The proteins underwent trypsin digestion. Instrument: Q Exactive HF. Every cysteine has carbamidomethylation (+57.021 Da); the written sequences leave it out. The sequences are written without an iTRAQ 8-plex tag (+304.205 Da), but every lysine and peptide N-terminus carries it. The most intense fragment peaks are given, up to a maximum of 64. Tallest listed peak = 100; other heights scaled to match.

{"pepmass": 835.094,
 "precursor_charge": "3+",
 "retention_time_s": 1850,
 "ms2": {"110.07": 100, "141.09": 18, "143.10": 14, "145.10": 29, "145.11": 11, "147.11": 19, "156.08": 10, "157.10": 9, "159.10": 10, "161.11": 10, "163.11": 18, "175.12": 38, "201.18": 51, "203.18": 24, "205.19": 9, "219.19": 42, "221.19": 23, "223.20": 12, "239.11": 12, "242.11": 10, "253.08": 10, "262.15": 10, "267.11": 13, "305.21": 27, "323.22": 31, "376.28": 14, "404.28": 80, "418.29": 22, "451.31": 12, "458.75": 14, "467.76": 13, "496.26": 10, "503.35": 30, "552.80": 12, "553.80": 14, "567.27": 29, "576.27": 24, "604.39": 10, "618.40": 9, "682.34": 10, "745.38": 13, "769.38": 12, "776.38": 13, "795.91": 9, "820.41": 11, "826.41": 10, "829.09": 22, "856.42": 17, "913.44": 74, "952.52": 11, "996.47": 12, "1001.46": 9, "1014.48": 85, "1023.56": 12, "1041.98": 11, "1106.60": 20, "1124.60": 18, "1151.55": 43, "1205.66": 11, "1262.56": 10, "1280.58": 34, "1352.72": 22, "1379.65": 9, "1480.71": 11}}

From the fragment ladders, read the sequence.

The precursor ion at m/z 835.094 carries charge 3+, so its neutral mass is 2502.260 Da.

y series (read from the C-terminus; start 19.018, water plus a proton):
y1 175.12: +156.10 = R
y2 262.15: +87.03 = S
y ion 682.34: +420.19 = a gap, left open
y ion 769.38: +87.04 = S
y ion 856.42: +87.04 = S
y ion 913.44: +57.02 = G
y ion 1014.48: +101.04 = T
y ion 1151.55: +137.07 = H
y ion 1280.58: +129.03 = E
y ion 1379.65: +99.07 = V
y ion 1480.71: +101.06 = T
Subtract the last y ion from the whole peptide (MH+): 1022.56 = a gap, left open

In the b series, reading runs from the N-terminus and begins at a proton (1.007):
b1 404.28: +403.27 = V with the terminal +304.21
b2 503.35: +99.07 = V
b3 604.39: +101.04 = T
b ion 952.52: +348.13 = a gap, left open
b ion 1023.56: +71.04 = A
b ion 1124.60: +101.04 = T
b ion 1352.72: +228.12 = a gap, perhaps D + L/I, or E + V

These singly charged ions give only part of the sequence: VVT[348.13]ATVEHTGSS[420.19]SR.

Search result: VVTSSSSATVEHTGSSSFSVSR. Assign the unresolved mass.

348.13 Da is SSSS, whose residues add up to 348.128.
420.19 Da is SFSV, whose residues add up to 420.201.
Its calculated mass is 2502.250 Da, and the precursor gives 2502.260.

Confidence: secure, 99%
Labelled peaks: 175.12 = y1, 262.15 = y2, 682.34 = y6, 769.38 = y7, 856.42 = y8, 913.44 = y9, 1014.48 = y10, 1151.55 = y11, 576.27 = y11²⁺, 1280.58 = y12, 1379.65 = y13, 1480.71 = y14, 776.38 = y15²⁺, 404.28 = b1, 503.35 = b2, 604.39 = b3, 952.52 = b7, 1023.56 = b8, 1124.60 = b9, 1352.72 = b11, 745.38 = b12²⁺, 795.91 = b13²⁺, 996.47 = y10-H2O, 567.27 = y11-H2O²⁺, 1262.56 = y12-H2O, 1041.98 = y21-NH3²⁺, 1106.60 = b9-H2O, 1205.66 = b10-H2O, 376.28 = a1, 829.09 = precursor-H2O³⁺, 239.11 = int(HT), 267.11 = int(EH), 110.07 = Imm-H